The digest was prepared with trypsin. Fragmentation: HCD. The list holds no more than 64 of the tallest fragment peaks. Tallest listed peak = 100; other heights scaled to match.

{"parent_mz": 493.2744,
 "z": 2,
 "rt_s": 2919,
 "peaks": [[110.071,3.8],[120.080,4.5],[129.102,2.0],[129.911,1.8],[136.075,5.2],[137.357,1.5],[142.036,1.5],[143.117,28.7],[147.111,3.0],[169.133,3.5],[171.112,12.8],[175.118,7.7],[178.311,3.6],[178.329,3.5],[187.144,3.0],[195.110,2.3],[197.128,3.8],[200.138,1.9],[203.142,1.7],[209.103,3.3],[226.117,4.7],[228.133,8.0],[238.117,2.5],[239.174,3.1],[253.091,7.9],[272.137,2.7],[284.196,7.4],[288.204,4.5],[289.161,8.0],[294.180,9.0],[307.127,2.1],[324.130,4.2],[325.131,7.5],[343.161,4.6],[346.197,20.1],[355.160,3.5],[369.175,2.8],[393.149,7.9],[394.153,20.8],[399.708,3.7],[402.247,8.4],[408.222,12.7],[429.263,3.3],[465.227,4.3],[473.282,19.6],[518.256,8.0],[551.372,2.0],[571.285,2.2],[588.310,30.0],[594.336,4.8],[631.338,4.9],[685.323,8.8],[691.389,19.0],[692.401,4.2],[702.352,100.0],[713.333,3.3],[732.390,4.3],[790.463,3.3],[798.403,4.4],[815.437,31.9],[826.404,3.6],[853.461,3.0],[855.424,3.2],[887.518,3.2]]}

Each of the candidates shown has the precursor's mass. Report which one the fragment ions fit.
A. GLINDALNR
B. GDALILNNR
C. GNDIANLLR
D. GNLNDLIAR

A = GLINDALNR.

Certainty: 99%
Assigned peaks: 175.12 is y1; 289.16 is y2; 402.25 is y3; 473.28 is y4; 588.31 is y5; 702.35 is y6; 815.44 is y7; 408.22 is y7 2+; 171.11 is b2; 284.20 is b3; 272.14 is y2-NH3; 571.29 is y5-NH3; 685.32 is y6-NH3; 798.40 is y7-NH3; 399.71 is y7-NH3 2+; 143.12 is a2; 200.14 is int. IN-CO; 228.13 is int. IN; 343.16 is int. IND